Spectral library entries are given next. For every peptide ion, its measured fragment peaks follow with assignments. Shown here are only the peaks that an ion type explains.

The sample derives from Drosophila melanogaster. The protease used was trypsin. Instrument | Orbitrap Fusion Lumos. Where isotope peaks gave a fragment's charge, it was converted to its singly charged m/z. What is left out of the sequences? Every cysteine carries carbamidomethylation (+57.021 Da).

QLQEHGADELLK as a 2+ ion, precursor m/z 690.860
- 129.102 | 185 "y(1)-H2O"
- 147.113 | 301 "y(1)"
- 214.155 | 148 "a(2)"
- 224.140 | 99 "b(2)-H2O"
- 260.197 | 219 "y(2)"
- 353.182 | 138 "b(3)-NH3"
- 441.742 | 149 "y(8)++"
- 495.720 | 138 "b(9)-H2O++"
- 502.323 | 231 "y(4)"
- 552.264 | 206 "b(10)-H2O++"
- 561.280 | 190 "y(10)-H2O++"
- 626.839 | 139 "y(11)++"
- 681.856 | 999 "precursor-H2O++"
- 745.409 | 329 "y(7)"
- 862.375 | 212 "b(8)-NH3"
- 882.462 | 239 "y(8)"
- 991.409 | 296 "b(9)-NH3"
- 1011.505 | 192 "y(9)"
- 1103.515 | 134 "b(10)-H2O"
- 1104.496 | 294 "b(10)-NH3"
- 1121.527 | 407 "b(10)"
- 1139.557 | 198 "y(10)"
Certainty: 99%